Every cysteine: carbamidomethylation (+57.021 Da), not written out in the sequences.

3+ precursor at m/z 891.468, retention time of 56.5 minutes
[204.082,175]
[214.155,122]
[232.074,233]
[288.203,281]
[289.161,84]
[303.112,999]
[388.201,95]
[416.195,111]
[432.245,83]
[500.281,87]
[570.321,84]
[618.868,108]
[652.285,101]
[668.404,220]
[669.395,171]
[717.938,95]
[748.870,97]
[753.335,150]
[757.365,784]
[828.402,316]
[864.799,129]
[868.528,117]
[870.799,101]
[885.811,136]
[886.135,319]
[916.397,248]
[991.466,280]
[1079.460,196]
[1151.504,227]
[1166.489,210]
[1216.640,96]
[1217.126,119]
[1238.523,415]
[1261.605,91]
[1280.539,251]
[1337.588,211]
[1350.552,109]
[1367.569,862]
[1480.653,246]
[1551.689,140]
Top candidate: VGKGEVVKAPGTLVVSCYAPCPDIR (prob. 99%)
Bond coverage: 12 of 24
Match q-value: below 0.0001
Source protein: Phosphoribosylformylglycinamidine synthase (A0A7M7QV66)
Protein positions: 809-833
Order taken from the database: V1-V6, K8-A9, P10-L13, P20-C21, P22-D23, I24-R25
What each peak is: 288.20 y2; 500.28 y4; 757.37 y6; 828.40 y7; 991.47 y8; 1151.50 y9; 1238.52 y10; 1337.59 y11; 570.32 b6; 669.40 b7; 868.53 b9; 618.87 b13²⁺; 668.40 b14²⁺; 717.94 b15²⁺

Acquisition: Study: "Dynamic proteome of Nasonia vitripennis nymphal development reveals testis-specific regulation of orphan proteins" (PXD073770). Sample from Nasonia vitripennis. Enzyme used for proteolysis: trypsin. These spectra were measured on Q Exactive HF.